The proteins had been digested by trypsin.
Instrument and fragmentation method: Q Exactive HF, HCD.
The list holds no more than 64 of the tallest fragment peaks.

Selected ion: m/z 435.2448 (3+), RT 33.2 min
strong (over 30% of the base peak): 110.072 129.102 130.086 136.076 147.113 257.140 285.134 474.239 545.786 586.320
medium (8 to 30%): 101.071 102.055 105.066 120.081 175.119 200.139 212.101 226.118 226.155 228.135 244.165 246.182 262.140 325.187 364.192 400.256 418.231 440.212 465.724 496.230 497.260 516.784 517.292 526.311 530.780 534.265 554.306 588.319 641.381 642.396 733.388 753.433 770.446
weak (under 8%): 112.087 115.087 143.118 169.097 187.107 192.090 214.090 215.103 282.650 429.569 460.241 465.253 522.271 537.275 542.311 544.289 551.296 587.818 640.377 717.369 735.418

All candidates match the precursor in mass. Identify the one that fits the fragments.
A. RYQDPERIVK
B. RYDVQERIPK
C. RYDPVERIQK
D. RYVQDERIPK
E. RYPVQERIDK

RYDVQERIPK, listed as B. Matched b and y fragment ions: 2 for A, 7 for B, 1 for C, 5 for D and 3 for E.

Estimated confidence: near certain, 99%
Explained peaks:
immonium Q 101.071
immonium E 102.055
immonium R-NH3 112.087
y1-H2O 129.102
y1-NH3 130.086
immonium Y 136.076
y1 147.113
y2-H2O 226.155
y2 244.165
parent-NH3³⁺ 429.569
b7-NH3²⁺ 465.724
b7²⁺ 474.239
b8-NH3²⁺ 522.271
b8²⁺ 530.780
b4 534.265
y5 642.396
y6-NH3 753.433
y6 770.446